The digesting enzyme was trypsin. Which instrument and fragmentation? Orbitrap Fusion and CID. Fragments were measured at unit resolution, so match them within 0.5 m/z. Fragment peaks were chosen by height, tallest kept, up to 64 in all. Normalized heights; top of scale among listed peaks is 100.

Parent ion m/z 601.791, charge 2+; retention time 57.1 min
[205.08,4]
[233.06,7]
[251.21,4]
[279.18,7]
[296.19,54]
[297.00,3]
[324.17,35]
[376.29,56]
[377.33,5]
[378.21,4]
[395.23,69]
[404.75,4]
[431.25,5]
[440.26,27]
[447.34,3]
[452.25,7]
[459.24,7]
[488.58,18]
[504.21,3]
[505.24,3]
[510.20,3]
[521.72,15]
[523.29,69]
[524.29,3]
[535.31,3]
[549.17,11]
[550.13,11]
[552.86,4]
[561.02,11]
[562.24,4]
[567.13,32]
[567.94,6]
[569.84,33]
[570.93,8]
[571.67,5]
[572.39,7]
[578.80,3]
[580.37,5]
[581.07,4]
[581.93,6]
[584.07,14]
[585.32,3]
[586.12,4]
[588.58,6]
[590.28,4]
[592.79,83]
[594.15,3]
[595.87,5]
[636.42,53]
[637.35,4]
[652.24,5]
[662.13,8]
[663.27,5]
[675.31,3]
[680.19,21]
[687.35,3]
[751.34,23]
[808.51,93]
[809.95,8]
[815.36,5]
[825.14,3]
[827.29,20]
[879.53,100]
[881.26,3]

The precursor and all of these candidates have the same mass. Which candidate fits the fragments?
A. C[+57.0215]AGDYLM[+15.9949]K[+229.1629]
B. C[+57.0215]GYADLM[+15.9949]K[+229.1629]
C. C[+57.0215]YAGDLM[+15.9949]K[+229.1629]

C, namely C[+57.0215]YAGDLM[+15.9949]K[+229.1629]. The number of matched b and y ions is 7 for A, 9 for B and 15 for C.

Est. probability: 99%
Explained peaks: 296.19 = a2, 324.17 = b2, 376.29 = y1, 395.23 = b3, 440.26 = y6^2, 452.25 = b4, 521.72 = y7^2, 523.29 = y2, 524.29 = y2 M+1, 549.17 = b5-H2O, 567.13 = b5, 567.94 = b5 M+1, 592.79 = precursor-H2O^2, 636.42 = y3, 637.35 = y3 M+1, 680.19 = b6, 751.34 = y4, 808.51 = y5, 827.29 = b7, 879.53 = y6